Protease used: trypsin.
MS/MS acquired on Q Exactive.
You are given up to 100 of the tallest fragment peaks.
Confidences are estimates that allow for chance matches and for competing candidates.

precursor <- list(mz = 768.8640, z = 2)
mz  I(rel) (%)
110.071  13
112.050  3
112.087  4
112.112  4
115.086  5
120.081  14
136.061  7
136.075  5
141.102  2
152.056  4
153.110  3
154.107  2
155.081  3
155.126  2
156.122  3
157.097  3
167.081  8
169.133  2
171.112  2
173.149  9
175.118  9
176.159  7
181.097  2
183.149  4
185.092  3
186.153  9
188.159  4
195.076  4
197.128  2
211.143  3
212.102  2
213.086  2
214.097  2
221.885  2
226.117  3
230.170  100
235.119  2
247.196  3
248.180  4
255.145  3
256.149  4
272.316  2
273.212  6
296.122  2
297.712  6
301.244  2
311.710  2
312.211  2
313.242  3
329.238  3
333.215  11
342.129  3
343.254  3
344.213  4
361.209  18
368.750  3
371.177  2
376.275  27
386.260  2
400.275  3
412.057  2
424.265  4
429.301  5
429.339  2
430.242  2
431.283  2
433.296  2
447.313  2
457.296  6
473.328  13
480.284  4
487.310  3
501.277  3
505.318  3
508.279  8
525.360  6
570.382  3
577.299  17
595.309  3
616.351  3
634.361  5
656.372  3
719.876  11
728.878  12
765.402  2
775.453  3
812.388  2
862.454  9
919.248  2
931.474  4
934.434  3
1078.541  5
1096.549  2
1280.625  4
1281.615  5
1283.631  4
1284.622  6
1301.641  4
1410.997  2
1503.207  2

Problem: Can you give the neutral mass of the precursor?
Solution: 1535.713 Da, where the mass equals 2 times (m/z − 1.00728).

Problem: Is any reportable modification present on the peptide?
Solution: Yes (a TMT 6/10/11-plex tag on the N-terminus, phosphorylation on S3 and a TMT 6/10/11-plex tag on K8).

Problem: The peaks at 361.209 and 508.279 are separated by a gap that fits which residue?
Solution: The two peaks differ by 147.070; this matches phenylalanine (F), residue mass 147.068.

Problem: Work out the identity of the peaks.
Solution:
376.275  y1 +K(tmt)
505.318  y2 +E
634.361  y3 +E
765.402  y4 +M
862.454  y5 +P
361.209  b1 +(tmt)-M
508.279  b2 +F
487.310  y2-H2O
616.351  y3-H2O
931.474  y6-H3PO4
1078.541  y7-H3PO4
577.299  b3-H3PO4
934.434  b6-H3PO4
333.215  a1
480.284  a2
719.876  parent-H3PO4^2+
120.081  Imm-F
230.170  whole tag

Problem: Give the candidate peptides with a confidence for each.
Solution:
* (tmt)-MFS(ph)PMEEK(tmt) | 0.99